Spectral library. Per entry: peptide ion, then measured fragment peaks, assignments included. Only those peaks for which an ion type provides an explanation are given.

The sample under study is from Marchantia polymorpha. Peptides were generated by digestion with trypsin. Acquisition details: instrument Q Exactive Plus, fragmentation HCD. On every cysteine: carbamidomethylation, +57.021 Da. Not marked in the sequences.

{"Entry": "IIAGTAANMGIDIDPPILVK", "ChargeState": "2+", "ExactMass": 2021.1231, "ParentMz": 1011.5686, "peakList": [[666.452, 100, "y6"], [1179.694, 20, "y11"], [1009.590, 13, "y9"], [199.180, 13, "a2"], [1424.775, 10, "y13"], [227.175, 10, "b2"], [359.263, 9, "y3"], [1310.739, 9, "y12"], [1495.809, 8, "y14"], [781.481, 8, "y7"], [147.112, 7, "y1"], [520.347, 7, "int. PPILV"], [1566.854, 5, "y15"], [843.432, 5, "b9"], [421.280, 5, "int. PPIL"], [246.180, 4, "y2"], [509.308, 4, "b6-18"], [569.399, 4, "y5"], [343.195, 4, "int. IAGT"], [527.319, 4, "b6"], [894.564, 4, "y8"], [1122.672, 4, "y10"], [301.149, 4, "int. AGTA"], [298.211, 4, "b3"], [438.268, 3, "b5-18"], [230.112, 3, "int. AGT"], [580.345, 3, "b7-18"], [598.355, 3, "b7"], [212.102, 3, "int. AGT-18"], [308.195, 3, "int. PPI"], [825.425, 2, "b9-18"], [129.102, 2, "y1-18"], [456.282, 2, "b5"]]}
Reliability: confident

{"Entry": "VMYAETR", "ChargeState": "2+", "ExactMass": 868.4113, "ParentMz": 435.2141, "peakList": [[639.309, 100, "y5"], [203.121, 72, "a2"], [276.166, 26, "y2"], [476.246, 26, "y4"], [770.349, 25, "y6"], [175.119, 19, "y1"], [231.116, 17, "b2"], [136.076, 16, "immonium Y"], [104.053, 9, "immonium M"], [405.213, 7, "y3"], [258.156, 6, "y2-18"], [267.116, 5, "int. MY-28"], [235.108, 5, "int. YA"], [622.284, 4, "y5-17"], [207.113, 3, "int. YA-28"], [259.137, 3, "y2-17"], [158.090, 3, "y1-17"], [364.152, 2, "int. YAE"], [295.112, 2, "int. MY"], [320.158, 2, "y5^2+"], [621.297, 1, "y5-18"], [388.183, 1, "y3-17"], [112.087, 1, "immonium R-17"]]}
Reliability: confident

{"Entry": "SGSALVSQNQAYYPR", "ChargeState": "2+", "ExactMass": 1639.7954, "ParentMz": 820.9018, "peakList": [[1126.524, 100, "y9"], [1225.592, 49, "y10"], [272.171, 34, "y2"], [285.118, 34, "b4-18"], [416.213, 33, "b5"], [435.234, 27, "y3"], [303.129, 27, "b4"], [398.202, 20, "b5-18"], [911.433, 20, "y7"], [388.218, 20, "a5"], [1039.485, 14, "y8"], [214.081, 13, "b3-18"], [598.297, 12, "y4"], [669.334, 11, "y5"], [232.092, 10, "b3"], [1338.667, 9, "y11"], [797.393, 9, "y6"], [497.273, 9, "b6-18"], [515.281, 9, "b6"], [175.118, 8, "y1"], [1109.500, 6, "y9-17"], [487.286, 6, "a6"], [185.129, 5, "int. AL"], [145.060, 4, "b2"], [216.097, 4, "int. SQ"], [185.164, 4, "int. LV-28"], [329.182, 3, "int. GSAL"], [213.158, 3, "int. LV"], [255.144, 3, "y2-17"], [136.075, 3, "immonium Y"], [198.087, 3, "int. SQ-18"], [284.196, 3, "int. ALV"], [275.134, 2, "a4"], [159.076, 2, "int. SA"], [187.107, 2, "int. VS"], [1022.463, 2, "y8-17"]]}
Reliability: confident

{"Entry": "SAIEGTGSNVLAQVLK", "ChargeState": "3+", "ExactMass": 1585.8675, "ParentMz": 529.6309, "peakList": [[671.442, 100, "y6"], [558.358, 91, "y5"], [131.081, 30, "a2"], [159.076, 27, "b2"], [260.195, 25, "y2"], [147.112, 25, "y1"], [299.169, 18, "int. AQV"], [412.254, 18, "int. VLAQ"], [313.184, 17, "int. LAQ"], [487.322, 15, "y4"], [359.264, 15, "y3"], [770.510, 14, "y7"], [200.102, 14, "int. AQ"], [215.138, 14, "int. IE-28"], [272.159, 14, "b3"], [129.102, 13, "y1-18"], [799.354, 12, "b9-18"], [685.314, 11, "b8-18"], [102.055, 11, "immonium E"], [243.133, 11, "int. IE"], [130.086, 11, "y1-17"], [401.202, 10, "b4"], [101.071, 9, "immonium Q"], [817.359, 9, "b9"], [336.225, 8, "y6^2+"], [185.164, 8, "int. VL-28"], [916.431, 7, "b10"], [884.547, 6, "y8"], [470.295, 6, "y4-17"], [185.127, 6, "int. AI"], [1028.596, 6, "y10"], [598.278, 5, "b7-18"], [157.132, 5, "int. AI-28"], [213.158, 5, "int. VL"], [244.165, 5, "y4^2+"]]}
Reliability: confident

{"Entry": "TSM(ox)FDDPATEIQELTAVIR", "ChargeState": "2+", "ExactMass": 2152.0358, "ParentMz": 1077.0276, "peakList": [[1440.802, 100, "y13"], [929.539, 34, "y8"], [525.161, 24, "int. M(ox)FDD"], [1042.632, 24, "y9"], [1171.670, 24, "y10"], [1272.707, 24, "y11"], [713.239, 23, "b6"], [559.353, 21, "y5"], [1555.829, 20, "y14"], [288.201, 20, "y2"], [336.122, 19, "b3"], [175.118, 19, "y1"], [387.270, 18, "y3"], [458.307, 17, "y4"], [801.486, 17, "y7"], [672.437, 16, "y6"], [1817.917, 14, "y16"], [695.229, 12, "b6-18"], [1343.737, 11, "y12"], [720.904, 10, "y13^2+"], [410.136, 9, "int. M(ox)FD"], [598.215, 9, "b5"], [881.330, 9, "b8"], [483.185, 7, "b4"], [455.194, 7, "a4"], [295.111, 7, "int. M(ox)F"], [318.111, 6, "b3-18"], [649.242, 6, "b6-64"], [120.081, 6, "immonium F"], [235.074, 5, "int. SM(ox)"], [711.896, 5, "y13-18^2+"], [1068.021, 5, "precursor-18^2+"], [267.114, 4, "int. M(ox)F-28"], [270.144, 4, "int. PAT"], [497.166, 4, "int. SM(ox)FD"], [534.214, 4, "b5-64"], [465.178, 3, "b4-18"]]}
Reliability: confident

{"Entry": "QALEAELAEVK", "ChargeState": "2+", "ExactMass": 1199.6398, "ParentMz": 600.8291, "peakList": [[591.821, 100, "precursor-18^2+"], [759.423, 74, "y7"], [1001.549, 48, "y9"], [888.466, 47, "y8"], [246.181, 37, "y2"], [200.103, 35, "b2"], [147.113, 33, "y1"], [172.108, 31, "a2"], [296.160, 29, "b3-17"], [937.462, 29, "b9-18"], [182.092, 28, "b2-18"], [446.261, 27, "y4"], [688.386, 26, "y6"], [559.345, 24, "y5"], [102.055, 24, "immonium E"], [243.133, 20, "int. LE"], [314.170, 20, "int. ALE"], [425.202, 19, "b4-17"], [129.102, 19, "y1-18"], [313.187, 17, "b3"], [870.455, 16, "y8-18"], [130.086, 16, "y1-17"], [101.071, 15, "a1"], [183.077, 15, "b2-17"], [737.384, 13, "b7-18"], [215.138, 11, "int. LE-28"], [624.297, 11, "b6-18"], [496.239, 11, "b5-17"], [1072.590, 11, "y10"], [808.418, 10, "b8-18"], [375.224, 10, "y3"], [201.087, 10, "int. EA"], [295.176, 10, "b3-18"], [357.211, 8, "y3-18"], [443.213, 8, "int. LEAE"], [424.219, 8, "b4-18"], [229.118, 7, "int. EV"], [938.454, 7, "b9-17"], [185.128, 6, "int. AL"], [625.287, 6, "b6-17"], [201.123, 5, "int. EV-28"], [495.255, 5, "b5-18"], [157.134, 4, "int. AL-28"]]}
Reliability: confident